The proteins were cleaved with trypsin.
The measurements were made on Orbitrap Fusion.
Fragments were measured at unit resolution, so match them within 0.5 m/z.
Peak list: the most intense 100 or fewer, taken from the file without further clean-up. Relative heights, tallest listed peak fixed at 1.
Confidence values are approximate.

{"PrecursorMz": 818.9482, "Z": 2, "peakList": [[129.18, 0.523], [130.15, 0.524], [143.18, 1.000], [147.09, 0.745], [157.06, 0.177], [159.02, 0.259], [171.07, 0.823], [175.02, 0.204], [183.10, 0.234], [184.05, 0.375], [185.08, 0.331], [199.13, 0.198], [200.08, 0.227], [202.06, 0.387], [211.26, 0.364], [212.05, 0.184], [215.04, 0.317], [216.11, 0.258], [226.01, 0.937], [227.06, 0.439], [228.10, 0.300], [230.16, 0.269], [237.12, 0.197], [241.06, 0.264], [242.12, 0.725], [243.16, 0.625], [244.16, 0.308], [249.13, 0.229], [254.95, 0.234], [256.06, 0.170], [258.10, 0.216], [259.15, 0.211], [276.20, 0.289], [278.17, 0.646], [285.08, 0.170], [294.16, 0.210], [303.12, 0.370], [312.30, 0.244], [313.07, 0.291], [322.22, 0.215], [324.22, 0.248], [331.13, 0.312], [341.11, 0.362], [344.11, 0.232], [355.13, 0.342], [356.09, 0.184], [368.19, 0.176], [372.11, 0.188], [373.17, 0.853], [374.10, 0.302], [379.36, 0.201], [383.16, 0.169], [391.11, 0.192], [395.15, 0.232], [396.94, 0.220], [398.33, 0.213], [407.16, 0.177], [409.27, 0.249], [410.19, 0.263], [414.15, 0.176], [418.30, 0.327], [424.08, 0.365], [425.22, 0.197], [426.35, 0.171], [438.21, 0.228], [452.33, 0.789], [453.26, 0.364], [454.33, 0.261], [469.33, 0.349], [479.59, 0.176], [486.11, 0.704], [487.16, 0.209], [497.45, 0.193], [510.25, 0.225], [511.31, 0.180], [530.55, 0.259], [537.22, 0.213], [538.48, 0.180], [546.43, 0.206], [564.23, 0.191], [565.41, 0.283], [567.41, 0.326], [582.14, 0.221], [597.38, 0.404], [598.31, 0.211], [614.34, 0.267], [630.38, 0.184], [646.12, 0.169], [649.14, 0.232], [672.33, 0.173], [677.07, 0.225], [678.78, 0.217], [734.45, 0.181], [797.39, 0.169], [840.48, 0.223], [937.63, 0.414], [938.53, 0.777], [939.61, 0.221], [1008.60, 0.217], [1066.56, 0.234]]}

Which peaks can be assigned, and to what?
147.09  y1
276.20  y2
373.17  y3
486.11  y4
614.34  y5
840.48  y7
937.63  y8
469.33  y8++
1066.56  y9
171.07  b2
242.12  b3
797.39  b8
258.10  y2-H2O
143.18  a2
374.10  y3 iso1
487.16  y4 iso1

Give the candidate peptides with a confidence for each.
  GLASNQEPLLQLPEK - secure

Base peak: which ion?
At m/z 143.18: a2, corresponding to the first 2 residues (GL), charge 1+, minus CO.

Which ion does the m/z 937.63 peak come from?
The signal at m/z 937.63 corresponds to y8, namely the last 8 residues (PLLQLPEK), charge 1+.

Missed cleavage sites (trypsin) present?
None were missed.